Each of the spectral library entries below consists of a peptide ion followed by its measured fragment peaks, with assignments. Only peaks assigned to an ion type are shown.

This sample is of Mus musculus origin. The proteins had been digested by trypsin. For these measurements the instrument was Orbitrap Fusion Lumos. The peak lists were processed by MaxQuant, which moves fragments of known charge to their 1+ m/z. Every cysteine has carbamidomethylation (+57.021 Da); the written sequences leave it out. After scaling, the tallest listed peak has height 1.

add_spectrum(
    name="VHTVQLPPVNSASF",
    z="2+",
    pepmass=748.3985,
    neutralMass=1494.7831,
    productMz=np.array([159.076, 166.086, 184.071, 202.082, 235.108, 237.134, 239.113, 253.118, 273.120, 294.182, 311.172, 320.173, 329.183, 338.183, 360.151, 408.225, 419.241, 436.753, 437.254, 466.242, 495.256, 547.300, 548.283, 565.311, 650.398, 660.382, 678.395, 721.355, 775.448, 800.396, 801.386, 818.406, 971.569, 1154.634, 1172.641, 1243.679]),
    h=np.array([0.042, 0.141, 0.049, 0.092, 0.032, 0.173, 0.040, 0.258, 0.042, 0.089, 0.053, 0.049, 0.044, 0.126, 0.038, 0.175, 0.062, 0.037, 0.073, 0.044, 0.126, 0.048, 0.112, 0.213, 0.108, 0.271, 1.000, 0.051, 0.332, 0.065, 0.075, 0.517, 0.199, 0.103, 0.072, 0.041]),
    ion=["internal SA", "y1+", "internal NS-H2O", "internal NS", "y2-H2O+", "b2+", "internal HT", "y2+", "internal NSA", "internal PPV", "internal PVN", "b3-H2O+", "internal TVQ", "b3+", "internal NSAS", "internal PPVN", "b4-H2O+", "b8++", "b4+", "internal HTVQ", "internal PPVNS", "b5-H2O+", "b5-NH3+", "b5+", "a6+", "b6-H2O+", "b6+", "y7+", "b7+", "y8-H2O+", "y8-NH3+", "y8+", "b9+", "b11-H2O+", "b11+", "b12+"]
)
Match confidence: 99%

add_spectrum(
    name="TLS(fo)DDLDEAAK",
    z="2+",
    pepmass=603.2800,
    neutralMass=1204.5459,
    productMz=np.array([129.102, 130.087, 147.113, 187.144, 197.129, 200.140, 201.123, 215.139, 218.150, 229.119, 245.078, 289.188, 316.115, 418.231, 533.259, 646.343, 761.370, 876.396, 973.411, 991.422, 1104.502]),
    h=np.array([0.100, 0.032, 0.064, 1.000, 0.050, 0.040, 0.054, 0.155, 0.046, 0.052, 0.035, 0.088, 0.034, 0.079, 0.044, 0.060, 0.075, 0.074, 0.194, 0.565, 0.053]),
    ion=["y1-H2O+", "y1-NH3+", "y1+", "a2+", "b2-H2O+", "y2-H2O+", "y2-NH3+", "b2+", "y2+", "internal LS(fo)", "internal DE", "y3+", "internal DEA", "y4+", "y5+", "y6+", "y7+", "y8+", "y9-H2O+", "y9+", "y10+"]
)
Match confidence: 90%

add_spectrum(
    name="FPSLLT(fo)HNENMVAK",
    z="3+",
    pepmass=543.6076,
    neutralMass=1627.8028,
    productMz=np.array([147.112, 157.096, 185.091, 199.180, 200.138, 201.122, 217.133, 218.149, 227.175, 245.128, 317.218, 545.273, 562.302, 691.345, 805.389, 942.450, 1053.481, 1071.490, 1167.551, 1181.562, 1184.576, 1297.661, 1366.675, 1384.692, 1481.745]),
    h=np.array([0.257, 0.108, 0.126, 0.110, 0.088, 0.178, 0.188, 0.350, 0.076, 0.104, 0.086, 0.065, 0.064, 0.090, 0.335, 0.360, 0.475, 0.081, 0.205, 0.131, 0.360, 0.282, 0.153, 0.894, 1.000]),
    ion=["y1+", "internal PS-CO", "internal PS", "internal LL-CO", "y2-H2O+", "y2-NH3+", "a2+", "y2+", "internal LL", "b2+", "y3+", "y5-NH3+", "y5+", "y6+", "y7+", "y8+", "y9-H2O+", "y9+", "y10-NH3+", "b10+", "y10+", "y11+", "y12-H2O+", "y12+", "y13+"]
)
Match confidence: 90%

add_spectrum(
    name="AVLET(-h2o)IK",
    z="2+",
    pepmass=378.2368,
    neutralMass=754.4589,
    productMz=np.array([84.044, 84.081, 86.096, 101.107, 102.055, 129.102, 130.086, 143.118, 147.113, 171.113, 197.129, 215.139, 243.134, 256.202, 260.198, 284.198, 343.234, 413.240, 454.266, 472.280, 585.360]),
    h=np.array([0.020, 0.053, 0.107, 0.011, 0.024, 0.136, 0.100, 1.000, 0.202, 0.039, 0.013, 0.040, 0.144, 0.141, 0.045, 0.041, 0.083, 0.051, 0.031, 0.077, 0.072]),
    ion=["immonium E-H2O", "immonium K-NH3", "immonium L/I", "immonium K", "immonium E", "y1-H2O+", "y1-NH3+", "a2+", "y1+", "b2+", "internal T(-h2o)I", "internal LE-CO", "internal LE", "a3+", "y2+", "b3+", "y3+", "b4+", "y4-H2O+", "y4+", "y5+"]
)
Match confidence: 90%